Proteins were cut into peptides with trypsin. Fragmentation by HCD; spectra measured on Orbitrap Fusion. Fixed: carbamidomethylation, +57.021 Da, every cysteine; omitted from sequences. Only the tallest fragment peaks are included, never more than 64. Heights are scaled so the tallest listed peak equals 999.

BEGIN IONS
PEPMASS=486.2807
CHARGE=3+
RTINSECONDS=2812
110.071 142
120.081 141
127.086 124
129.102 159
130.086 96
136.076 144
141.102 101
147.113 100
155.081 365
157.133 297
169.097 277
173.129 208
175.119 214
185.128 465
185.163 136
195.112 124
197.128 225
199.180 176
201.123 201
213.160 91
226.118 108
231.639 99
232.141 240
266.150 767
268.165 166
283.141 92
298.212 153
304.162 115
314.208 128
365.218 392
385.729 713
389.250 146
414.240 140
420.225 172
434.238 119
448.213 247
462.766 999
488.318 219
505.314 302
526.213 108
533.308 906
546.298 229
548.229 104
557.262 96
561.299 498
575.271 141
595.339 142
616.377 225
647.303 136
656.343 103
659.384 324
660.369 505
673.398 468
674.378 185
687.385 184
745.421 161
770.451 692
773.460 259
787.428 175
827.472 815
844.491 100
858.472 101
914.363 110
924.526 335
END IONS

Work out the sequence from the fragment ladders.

The precursor ion (m/z 486.2807, charge 3+) has a neutral mass of 1455.820 Da.

Stepping through the y ions from the C-terminus, beginning from water plus a proton (19.018):
y1 175.119: +156.101 = R
y3 389.250: +214.131 = a gap that fits L/I + T (order open)
y4 488.318: +99.068 = V
y5 616.377: +128.059 = Q
y6 673.398: +57.021 = G
y7 770.451: +97.053 = P
y8 827.472: +57.021 = G
y9 924.526: +97.054 = P
Interval from the last y ion to the full peptide (MH+): 532.30 = a gap, not read here

Beginning at a proton (1.007), read the b ions from the N-terminus:
b2 169.097: +168.090 = a gap that fits A + P (order open)
b3 268.165: +99.068 = V
b4 365.218: +97.053 = P
b6 533.308: +168.090 = a gap that fits A + P (order open)
b8 687.385: +154.077 = a gap that fits G + P (order open)

Together the steps give <168.090>VP<168.090>PGPGQV<214.131>R, with each open stretch written as its mass.

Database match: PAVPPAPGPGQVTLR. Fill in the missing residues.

PA accounts for the 168.090 gap (calc. 168.090).
PA accounts for the 168.090 gap (calc. 168.090).
TL accounts for the 214.131 gap (calc. 214.132).
The whole peptide comes to 1455.820 Da, against 1455.820 measured.

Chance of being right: 99%
Labelled peaks:
y1	175.119
y3	389.250
y4	488.318
y5	616.377
y6	673.398
y7	770.451
y7++	385.729
y8	827.472
y8++	414.240
y9	924.526
y9++	462.766
y12++	595.339
b2	169.097
b3	268.165
b4	365.218
b6	533.308
b8	687.385
a2	141.102
a6	505.314
a8	659.384
int. PG-CO	127.086
int. PG	155.081
int. VT-CO	173.129
int. PP	195.112
int. VP	197.128
int. VT	201.123
int. APG	226.118
int. PPA	266.150
int. PGQ	283.141
int. VTL	314.208
int. PPAPG	420.225